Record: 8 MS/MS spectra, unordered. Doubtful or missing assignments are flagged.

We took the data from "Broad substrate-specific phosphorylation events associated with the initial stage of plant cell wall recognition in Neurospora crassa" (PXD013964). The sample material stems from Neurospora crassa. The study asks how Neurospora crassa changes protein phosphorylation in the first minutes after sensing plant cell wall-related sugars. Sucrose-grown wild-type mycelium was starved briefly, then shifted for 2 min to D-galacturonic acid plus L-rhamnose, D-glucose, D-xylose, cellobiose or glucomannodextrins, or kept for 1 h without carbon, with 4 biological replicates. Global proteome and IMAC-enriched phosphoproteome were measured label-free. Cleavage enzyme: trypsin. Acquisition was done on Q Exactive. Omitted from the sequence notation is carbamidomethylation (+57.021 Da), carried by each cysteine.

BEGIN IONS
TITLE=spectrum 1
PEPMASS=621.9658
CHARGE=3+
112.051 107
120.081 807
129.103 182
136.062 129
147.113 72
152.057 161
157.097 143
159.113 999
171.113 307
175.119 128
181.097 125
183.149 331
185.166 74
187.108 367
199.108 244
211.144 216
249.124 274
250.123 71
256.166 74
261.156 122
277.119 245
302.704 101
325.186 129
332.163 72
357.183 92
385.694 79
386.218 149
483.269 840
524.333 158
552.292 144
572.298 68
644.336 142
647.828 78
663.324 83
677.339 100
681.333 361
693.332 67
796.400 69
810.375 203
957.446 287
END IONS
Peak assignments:
147.113: y_1
261.156: y_3
644.336: y_7
157.097: b_2
256.166: b_3
187.108: y_2-NH3
357.183: y_8-H3PO4^2
129.103: a_2
Proposed peptide: VGVPTPINSSTS[Phospho]PTANGGK - 70%; alternatively VGVPT[Phospho]PINSSTSPTANGGK - 5%

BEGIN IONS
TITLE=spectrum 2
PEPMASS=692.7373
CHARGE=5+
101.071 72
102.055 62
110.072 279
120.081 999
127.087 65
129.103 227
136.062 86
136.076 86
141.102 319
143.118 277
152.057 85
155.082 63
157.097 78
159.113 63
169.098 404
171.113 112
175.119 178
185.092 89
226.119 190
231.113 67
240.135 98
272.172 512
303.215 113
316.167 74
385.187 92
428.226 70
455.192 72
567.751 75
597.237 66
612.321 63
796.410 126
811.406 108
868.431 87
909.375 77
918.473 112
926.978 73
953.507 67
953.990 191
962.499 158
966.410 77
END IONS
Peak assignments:
175.119: y_1
272.172: y_2
597.237: y_5
909.375: y_8
455.192: y_8^2
966.410: y_9
567.751: y_11^2
428.226: b_10^3
926.978: b_16^2
962.499: b_17^2
811.406: y_8-H3PO4
868.431: y_9-H3PO4
796.410: b_14-NH3^2
918.473: b_16-NH3^2
953.507: b_17-H2O^2
953.990: b_17-NH3^2
101.071: a_1
127.087: PG-CO internal
141.102: AP-CO internal
155.082: PG internal
157.097: SP-CO internal
169.098: AP internal
185.092: SP internal
226.119: PGA internal
240.135: APA internal
316.167: PFA internal
102.055: imm. E
110.072: imm. H
120.081: imm. F
Proposed peptide: QFNPLIHEFRPGATPFAPAFSPAGPSQASS[Phospho]PR - 80%; alternatively QFNPLIHEFRPGATPFAPAFSPAGPSQAS[Phospho]SPR - 5%

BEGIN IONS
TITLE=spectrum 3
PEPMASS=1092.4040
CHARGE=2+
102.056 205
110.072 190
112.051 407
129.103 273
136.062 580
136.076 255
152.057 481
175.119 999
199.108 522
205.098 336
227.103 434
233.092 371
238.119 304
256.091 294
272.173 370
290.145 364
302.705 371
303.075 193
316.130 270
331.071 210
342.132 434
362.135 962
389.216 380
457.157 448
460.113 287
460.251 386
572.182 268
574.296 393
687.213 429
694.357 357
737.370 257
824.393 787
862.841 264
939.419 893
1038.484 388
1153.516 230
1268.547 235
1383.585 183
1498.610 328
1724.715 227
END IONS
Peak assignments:
175.119: y_1
290.145: y_2
389.216: y_3
460.251: y_4
574.296: y_5
737.370: y_6
824.393: y_7
939.419: y_8
1038.484: y_9
1153.516: y_10
1268.547: y_11
1383.585: y_12
1498.610: y_13
1724.715: y_15
862.841: y_15^2
331.071: b_2
460.113: b_3
233.092: b_2-H3PO4
362.135: b_3-H3PO4
303.075: a_2
199.108: EP-CO internal
227.103: EP internal
342.132: PED internal
457.157: PEDD internal
572.182: PEDDD internal
687.213: PEDDDD internal
102.056: imm. E
136.076: imm. Y
Proposed peptide: S[Phospho]YEPEDDDDVDSYNAVDR - 98%

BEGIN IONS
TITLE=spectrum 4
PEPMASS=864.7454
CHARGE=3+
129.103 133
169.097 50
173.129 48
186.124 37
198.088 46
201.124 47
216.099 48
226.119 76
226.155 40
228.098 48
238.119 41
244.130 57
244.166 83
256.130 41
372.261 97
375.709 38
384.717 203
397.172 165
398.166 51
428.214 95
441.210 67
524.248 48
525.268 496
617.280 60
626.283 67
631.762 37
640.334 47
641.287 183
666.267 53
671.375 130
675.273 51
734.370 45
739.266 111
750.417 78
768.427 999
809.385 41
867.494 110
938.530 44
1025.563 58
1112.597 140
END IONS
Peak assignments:
244.166: y_2
372.261: y_3
671.375: y_6
768.427: y_7
384.717: y_7^2
867.494: y_8
938.530: y_9
1025.563: y_10
1112.597: y_11
244.130: b_2
739.266: b_7
129.103: y_1-H2O
226.155: y_2-H2O
750.417: y_7-H2O
375.709: y_7-H2O^2
226.119: b_2-H2O
441.210: b_5-H3PO4
641.287: b_7-H3PO4
809.385: b_9-H3PO4
631.762: b_13-H2O^2
675.273: b_14-H2O^2
169.097: PA internal
173.129: SI-CO internal
198.088: NT-H2O internal
201.124: SI internal
216.099: NT internal
238.119: PAS-H2O internal
256.130: PAS internal
397.172: PPSD internal
428.214: PSDK internal
525.268: PPSDK internal
Proposed peptide: DKAGS[Phospho]AEPASANTSISSAVPPSDKPK - 90%

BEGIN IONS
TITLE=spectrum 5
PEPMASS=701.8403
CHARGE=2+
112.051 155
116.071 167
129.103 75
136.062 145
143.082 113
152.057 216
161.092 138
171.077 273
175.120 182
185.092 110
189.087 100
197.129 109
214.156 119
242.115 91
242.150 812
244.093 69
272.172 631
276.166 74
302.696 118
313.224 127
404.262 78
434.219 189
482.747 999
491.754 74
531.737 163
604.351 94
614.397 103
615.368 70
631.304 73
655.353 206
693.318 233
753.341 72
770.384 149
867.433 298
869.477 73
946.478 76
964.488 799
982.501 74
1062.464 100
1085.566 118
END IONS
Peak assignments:
175.120: y_1
272.172: y_2
753.341: y_6
1062.464: y_9
531.737: y_9^2
242.150: b_3
655.353: y_6-H3PO4
770.384: y_7-H3PO4
867.433: y_8-H3PO4
434.219: y_8-H3PO4^2
964.488: y_9-H3PO4
482.747: y_9-H3PO4^2
214.156: a_3
693.318: parent-NH3^2
197.129: VP internal
Proposed peptide: AGIVPPDSQVS[Phospho]PR - 95%

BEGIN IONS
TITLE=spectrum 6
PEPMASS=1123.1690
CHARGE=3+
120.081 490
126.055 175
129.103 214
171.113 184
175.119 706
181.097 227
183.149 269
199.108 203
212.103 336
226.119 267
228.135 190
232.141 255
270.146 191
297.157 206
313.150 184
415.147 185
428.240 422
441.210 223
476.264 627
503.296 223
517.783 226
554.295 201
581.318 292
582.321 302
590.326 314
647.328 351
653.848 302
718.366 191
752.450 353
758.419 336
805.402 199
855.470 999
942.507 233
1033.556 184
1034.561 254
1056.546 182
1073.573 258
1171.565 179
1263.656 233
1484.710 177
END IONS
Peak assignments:
175.119: y_1
503.296: y_4
590.326: y_5
758.419: y_7
855.470: y_8
428.240: y_8^2
942.507: y_9
1056.546: y_10
1171.565: y_11
1484.710: y_15
415.147: b_4-H3PO4
228.135: LGG internal
120.081: imm. F
Proposed peptide: T[Phospho]DTDPFGPDDSLTGSAILGGAQDNSPPASSLQR - 30%; alternatively TDT[Phospho]DPFGPDDSLTGSAILGGAQDNSPPASSLQR - 25%; alternatively TDTDPFGPDDS[Phospho]LTGSAILGGAQDNSPPASSLQR - 15%; alternatively TDTDPFGPDDSLTGS[Phospho]AILGGAQDNSPPASSLQR - 10%

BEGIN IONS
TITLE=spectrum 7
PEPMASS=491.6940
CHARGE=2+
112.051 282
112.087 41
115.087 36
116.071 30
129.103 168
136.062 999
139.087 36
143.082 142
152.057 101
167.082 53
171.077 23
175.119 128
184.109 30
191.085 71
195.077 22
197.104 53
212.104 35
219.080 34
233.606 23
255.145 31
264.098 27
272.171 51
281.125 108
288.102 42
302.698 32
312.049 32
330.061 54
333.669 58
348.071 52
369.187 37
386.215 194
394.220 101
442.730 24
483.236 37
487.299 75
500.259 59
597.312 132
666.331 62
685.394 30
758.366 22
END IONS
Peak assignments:
175.119: y_1
386.215: y_3
500.259: y_4
597.312: y_5
219.080: b_2
369.187: y_3-NH3
483.236: y_4-NH3
666.331: y_6-H3PO4
333.669: y_6-H3PO4^2
288.102: b_3-H3PO4
191.085: a_2
112.087: imm. R-NH3
Proposed peptide: SMS[Phospho]PNPNR - 99%

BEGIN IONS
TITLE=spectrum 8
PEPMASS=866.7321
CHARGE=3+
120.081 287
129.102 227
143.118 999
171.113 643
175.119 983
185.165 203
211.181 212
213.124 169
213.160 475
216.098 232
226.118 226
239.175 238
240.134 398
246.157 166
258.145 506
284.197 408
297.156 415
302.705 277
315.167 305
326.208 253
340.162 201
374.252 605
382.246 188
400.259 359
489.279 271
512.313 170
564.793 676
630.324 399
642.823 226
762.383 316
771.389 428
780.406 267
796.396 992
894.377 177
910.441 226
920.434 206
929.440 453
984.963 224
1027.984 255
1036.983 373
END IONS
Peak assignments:
175.119: y_1
374.252: y_3
489.279: y_4
564.793: y_10^2
171.113: b_2
258.145: b_3
315.167: b_4
642.823: y_12-H3PO4^2
771.389: y_15-H3PO4^2
929.440: y_18-H3PO4^2
1036.983: y_20-H3PO4^2
240.134: b_3-H2O
297.156: b_4-H2O
143.118: a_2
216.098: SQ internal
Proposed peptide: GLSGLSQSNDASVSS[Phospho]PAAERDDAKR - 65%; alternatively GLSGLSQSNDASVS[Phospho]SPAAERDDAKR - 20%